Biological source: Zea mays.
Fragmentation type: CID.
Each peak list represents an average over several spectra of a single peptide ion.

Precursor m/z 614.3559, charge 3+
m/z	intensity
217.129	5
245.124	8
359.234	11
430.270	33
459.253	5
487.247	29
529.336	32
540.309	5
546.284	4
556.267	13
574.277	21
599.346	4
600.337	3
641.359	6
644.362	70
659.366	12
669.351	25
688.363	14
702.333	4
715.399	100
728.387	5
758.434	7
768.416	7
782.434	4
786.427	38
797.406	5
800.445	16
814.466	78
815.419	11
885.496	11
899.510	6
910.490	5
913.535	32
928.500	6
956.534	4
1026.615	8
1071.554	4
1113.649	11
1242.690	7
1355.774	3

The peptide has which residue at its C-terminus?
R, arginine.

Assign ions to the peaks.
359.234 -> y3, 430.270 -> y4, 529.336 -> y5, 644.362 -> y6, 715.399 -> y7, 814.466 -> y8, 913.535 -> y9, 1026.615 -> y10, 1113.649 -> y11, 1242.690 -> y12, 1355.774 -> y13, 800.445 -> y15(2+), 599.346 -> b6, 728.387 -> b7, 815.419 -> b8, 928.500 -> b9, 797.406 -> b8-H2O, 910.490 -> b9-H2O, 217.129 -> internal-PF-CO, 245.124 -> internal-PF, 487.247 -> internal-PFLE, 574.277 -> internal-PFLES

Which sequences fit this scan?
GAIPFLESLVVADVAALR
Estimated confidence: very high, 99%

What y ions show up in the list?
y3, y4, y5, y6, y7, y8, y9, y10, y11, y12, y13 and y15.

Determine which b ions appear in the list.
b6, b7, b8 and b9.